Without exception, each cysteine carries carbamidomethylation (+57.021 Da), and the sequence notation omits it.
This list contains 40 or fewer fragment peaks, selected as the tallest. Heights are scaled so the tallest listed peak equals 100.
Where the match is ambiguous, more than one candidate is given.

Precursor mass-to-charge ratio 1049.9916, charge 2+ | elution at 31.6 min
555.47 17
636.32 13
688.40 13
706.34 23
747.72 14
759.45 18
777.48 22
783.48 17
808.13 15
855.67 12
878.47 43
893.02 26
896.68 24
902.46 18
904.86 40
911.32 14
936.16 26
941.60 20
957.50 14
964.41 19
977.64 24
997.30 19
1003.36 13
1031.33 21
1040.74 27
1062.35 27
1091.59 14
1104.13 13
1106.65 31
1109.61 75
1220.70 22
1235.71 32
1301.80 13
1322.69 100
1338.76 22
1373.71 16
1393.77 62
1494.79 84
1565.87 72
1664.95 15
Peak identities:
y12 1322.69
y14 1494.79
y15 1565.87
y13 1393.77
y8 878.47
y11 1235.71
y10 1106.65
y9 977.64
y6 or b7 706.34
y7 or b8 777.48
b8-H2O or y7-H2O 759.45
y15^2+ 783.48
y16 1664.95
b7-H2O or y6-H2O 688.40
Leading candidate: FATDVATASEQ[Deamidated]VTASSEEVR
Assignment confidence: almost certain, 99%
PTMs: deamidation on Q11
Molecular formula: C87H139N23O37
Error: -0.8 ppm
Bonds covered: 9 of 19
Stretches of unproven order: F1-D4, T13-R20

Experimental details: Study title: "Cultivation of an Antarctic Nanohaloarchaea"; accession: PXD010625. Conditions of this sample: run type: fraction series; organism: Candidatus Nanohaloarchaeum antarcticus with Halorubrum lacusprofundi (enrichment co-culture); material: cells (whole cell protein extract); extract: SDS-PAGE gel slice, in-gel trypsin digest; fraction: gel slice above 315 kDa. For digestion, trypsin was used. The mass spectrometer used for acquisition was Orbitrap Fusion Lumos. Fragment masses are of low resolution, good to about 0.5 m/z.